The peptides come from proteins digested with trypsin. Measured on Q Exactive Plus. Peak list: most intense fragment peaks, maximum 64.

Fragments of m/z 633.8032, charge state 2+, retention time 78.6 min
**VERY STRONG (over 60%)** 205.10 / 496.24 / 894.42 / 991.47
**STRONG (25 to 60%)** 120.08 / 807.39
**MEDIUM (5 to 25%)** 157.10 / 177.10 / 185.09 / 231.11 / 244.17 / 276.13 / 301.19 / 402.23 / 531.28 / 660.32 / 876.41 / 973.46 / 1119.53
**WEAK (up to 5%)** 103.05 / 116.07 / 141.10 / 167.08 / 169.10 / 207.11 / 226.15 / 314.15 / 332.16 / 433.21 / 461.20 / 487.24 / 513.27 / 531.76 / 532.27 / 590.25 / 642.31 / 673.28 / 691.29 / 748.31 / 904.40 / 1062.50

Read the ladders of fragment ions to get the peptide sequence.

The precursor appears at m/z 633.8032 with charge 2+; its neutral mass is 1265.592 Da.

y ions: C-terminus first, starting mass water plus a proton (19.018):
y2 244.17: +225.15 = a gap, perhaps K + P
y3 301.19: +57.02 = G
y4 402.23: +101.04 = T
y5 531.28: +129.05 = E
y6 660.32: +129.04 = E
y7 807.39: +147.07 = F
y8 894.42: +87.03 = S
y9 991.47: +97.05 = P
y10 1062.50: +71.03 = A
y11 1119.53: +57.03 = G
From the last y ion up to MH+: 147.07 = F

The b ladder begins at 1.007 (a proton) and is read from the N-terminus:
b2 205.10: +204.09 = a gap, perhaps F + G
b3 276.13: +71.03 = A

Combined: FGAPSFEETG{225.15}. These steps give only the mass of each gap.

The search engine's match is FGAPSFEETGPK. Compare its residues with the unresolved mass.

The gap of 225.15 is PK, calculated 225.148.
Its calculated mass is 1265.593 Da, and the precursor gives 1265.592.

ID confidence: firm
Peak identities: F immonium at 120.08; internal AP-CO at 141.10; internal PS-CO at 157.10; internal PS-H2O at 167.08; internal AP at 169.10; a2 at 177.10; internal PS at 185.09; b2 at 205.10; y2-H2O at 226.15; y2 at 244.17; b3 at 276.13; y3 at 301.19; internal PSF-H2O at 314.15; internal PSF at 332.16; y4 at 402.23; internal PSFE at 461.20; y9-H2O++ at 487.24; y9++ at 496.24; y5-H2O at 513.27; y5 at 531.28; y10++ at 531.76; internal PSFEE at 590.25; y6-H2O at 642.31; y6 at 660.32; internal PSFEET at 691.29; y7 at 807.39; y8-H2O at 876.41; y8 at 894.42; y9-H2O at 973.46; y9 at 991.47; y10 at 1062.50; y11 at 1119.53